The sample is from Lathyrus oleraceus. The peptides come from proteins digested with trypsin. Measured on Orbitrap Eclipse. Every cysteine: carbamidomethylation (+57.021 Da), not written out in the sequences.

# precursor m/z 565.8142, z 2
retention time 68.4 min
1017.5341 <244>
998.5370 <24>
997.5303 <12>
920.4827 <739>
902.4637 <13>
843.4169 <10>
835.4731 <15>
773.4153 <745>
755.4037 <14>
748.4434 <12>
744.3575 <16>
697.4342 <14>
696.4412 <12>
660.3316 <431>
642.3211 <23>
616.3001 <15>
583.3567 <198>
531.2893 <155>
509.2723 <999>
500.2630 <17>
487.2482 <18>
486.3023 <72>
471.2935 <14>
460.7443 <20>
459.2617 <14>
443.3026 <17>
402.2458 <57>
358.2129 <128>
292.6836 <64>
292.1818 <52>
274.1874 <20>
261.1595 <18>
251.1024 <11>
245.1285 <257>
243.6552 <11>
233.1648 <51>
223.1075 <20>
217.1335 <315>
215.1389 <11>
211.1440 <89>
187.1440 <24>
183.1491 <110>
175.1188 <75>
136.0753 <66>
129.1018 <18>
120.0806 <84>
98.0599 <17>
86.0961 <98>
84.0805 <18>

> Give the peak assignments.
175.12 is y1+ +R; 274.19 is y2+ +V; 402.25 is y3+ +Q; 531.29 is y4+ +E; 660.33 is y5+ +E; 773.42 is y6+ +L; 920.48 is y7+ +F; 460.74 is y7++; 1017.53 is y8+ +P; 509.27 is y8++; 211.14 is b2+ +IP; 358.21 is b3+ +F; 471.29 is b4+ +L; 642.32 is y5-H2O+; 755.40 is y6-H2O+; 500.26 is y8-H2O++; 183.15 is a2+; 443.30 is a4+; 217.13 is internal-PF-CO; 233.16 is internal-FL-CO; 245.13 is internal-PF; 261.16 is internal-FL; 616.30 is internal-PFLEE; 744.36 is internal-PFLEEQ; 86.10 is L/I immonium; 120.08 is F immonium

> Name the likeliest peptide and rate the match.
IPFLEEQVR
Match confidence: 99%
Looks chimeric with: KKFETLSYLPPLTR [z=3] - 486.30 is y4+; 583.36 is y5+; 696.44 is y6+; 997.53 is b8+